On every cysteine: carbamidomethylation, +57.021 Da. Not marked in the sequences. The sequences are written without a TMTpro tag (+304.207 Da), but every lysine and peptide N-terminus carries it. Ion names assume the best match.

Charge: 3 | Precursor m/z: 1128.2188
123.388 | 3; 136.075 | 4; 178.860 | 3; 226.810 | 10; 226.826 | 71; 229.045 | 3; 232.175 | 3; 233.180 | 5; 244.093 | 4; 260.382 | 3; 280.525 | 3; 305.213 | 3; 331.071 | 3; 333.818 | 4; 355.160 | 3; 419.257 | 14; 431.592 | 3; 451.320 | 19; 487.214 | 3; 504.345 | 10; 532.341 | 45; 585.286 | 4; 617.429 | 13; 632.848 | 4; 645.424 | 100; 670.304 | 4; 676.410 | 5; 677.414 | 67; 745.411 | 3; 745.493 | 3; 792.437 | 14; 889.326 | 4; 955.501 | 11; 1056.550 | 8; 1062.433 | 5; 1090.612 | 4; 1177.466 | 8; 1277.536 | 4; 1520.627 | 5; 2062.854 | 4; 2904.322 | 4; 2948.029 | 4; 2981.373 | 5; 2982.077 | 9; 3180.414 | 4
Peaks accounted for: 451.320 is y1; 677.414 is y3; 792.437 is y4; 955.501 is y5; 1056.550 is y6; 419.257 is b1; 532.341 is b2; 645.424 is b3; 504.345 is a2; 617.429 is a3; 244.093 is internal QD; 670.304 is internal PPTMWG; 136.075 is imm. Y; 305.213 is intact tag
Shortlist:
1) NLIPPTMWGYNDDVQDYTYDPEK (confidence 0.90)
Elemental formula: C141[13C]14H226N30[15N]4O48S | Intensity explained: 61% | Bonds covered: 8 of 22 | Stretches of unproven order: P4-Y17, P21-E22

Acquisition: Protease: trypsin. Which instrument? Orbitrap Fusion Lumos.